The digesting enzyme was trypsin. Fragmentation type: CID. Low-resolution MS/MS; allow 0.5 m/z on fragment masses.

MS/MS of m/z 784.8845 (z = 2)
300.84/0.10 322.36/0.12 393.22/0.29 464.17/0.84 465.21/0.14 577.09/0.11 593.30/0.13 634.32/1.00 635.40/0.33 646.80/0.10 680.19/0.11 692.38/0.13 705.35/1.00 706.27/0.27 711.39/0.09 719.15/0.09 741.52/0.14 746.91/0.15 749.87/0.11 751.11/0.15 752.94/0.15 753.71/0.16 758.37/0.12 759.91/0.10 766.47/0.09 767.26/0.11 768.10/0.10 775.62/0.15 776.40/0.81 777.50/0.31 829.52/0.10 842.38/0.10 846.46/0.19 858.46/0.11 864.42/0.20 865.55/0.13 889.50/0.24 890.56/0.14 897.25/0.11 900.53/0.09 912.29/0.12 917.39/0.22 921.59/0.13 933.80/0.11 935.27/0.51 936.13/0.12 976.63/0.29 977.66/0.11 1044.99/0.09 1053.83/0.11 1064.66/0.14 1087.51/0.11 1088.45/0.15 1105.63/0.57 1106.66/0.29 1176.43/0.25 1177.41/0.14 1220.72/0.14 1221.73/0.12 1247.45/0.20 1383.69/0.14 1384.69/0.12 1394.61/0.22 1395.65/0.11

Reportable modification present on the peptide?
No modifications to list.

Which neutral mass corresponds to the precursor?
1567.754 Da, from (m/z − 1.00728) × 2.

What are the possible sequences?
* GQYDESLAAGIAAFR | 0.99

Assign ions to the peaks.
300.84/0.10 [unknown] 322.36/0.12 [y2] 393.22/0.29 [y3] 464.17/0.84 [b4 or y4] 465.21/0.14 [unknown] 577.09/0.11 [y5] 593.30/0.13 [b5] 634.32/1.00 [y6] 635.40/0.33 [y6 iso1] 646.80/0.10 [unknown] 680.19/0.11 [b6] 692.38/0.13 [y13 2+] 705.35/1.00 [y7] 706.27/0.27 [y7 iso1] 711.39/0.09 [unknown] 719.15/0.09 [unknown] 741.52/0.14 [unknown] 746.91/0.15 [unknown] 749.87/0.11 [unknown] 751.11/0.15 [unknown] 752.94/0.15 [unknown] 753.71/0.16 [unknown] 758.37/0.12 [unknown] 759.91/0.10 [unknown] 766.47/0.09 [unknown] 767.26/0.11 [unknown] 768.10/0.10 [unknown] 775.62/0.15 [unknown] 776.40/0.81 [y8] 777.50/0.31 [y8 iso1] 829.52/0.10 [unknown] 842.38/0.10 [unknown] 846.46/0.19 [b8-H2O] 858.46/0.11 [unknown] 864.42/0.20 [b8] 865.55/0.13 [b8 iso1] 889.50/0.24 [y9] 890.56/0.14 [y9 iso1] 897.25/0.11 [unknown] 900.53/0.09 [unknown] 912.29/0.12 [unknown] 917.39/0.22 [b9-H2O] 921.59/0.13 [unknown] 933.80/0.11 [unknown] 935.27/0.51 [b9] 936.13/0.12 [b9 iso1] 976.63/0.29 [y10] 977.66/0.11 [y10 iso1] 1044.99/0.09 [unknown] 1053.83/0.11 [unknown] 1064.66/0.14 [unknown] 1087.51/0.11 [b11-H2O or y11-H2O] 1088.45/0.15 [b11-NH3 or y11-NH3] 1105.63/0.57 [y11] 1106.66/0.29 [y11 iso1] 1176.43/0.25 [b12] 1177.41/0.14 [b12 iso1] 1220.72/0.14 [y12] 1221.73/0.12 [y12 iso1] 1247.45/0.20 [b13] 1383.69/0.14 [y13] 1384.69/0.12 [y13 iso1] 1394.61/0.22 [b14] 1395.65/0.11 [b14 iso1]

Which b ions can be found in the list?
b5, b6, b8, b9, b12, b13 and b14.

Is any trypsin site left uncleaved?
No site was missed.

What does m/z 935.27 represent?
It is b9 at m/z 935.27: the first 9 residues (GQYDESLAA), charge 1+.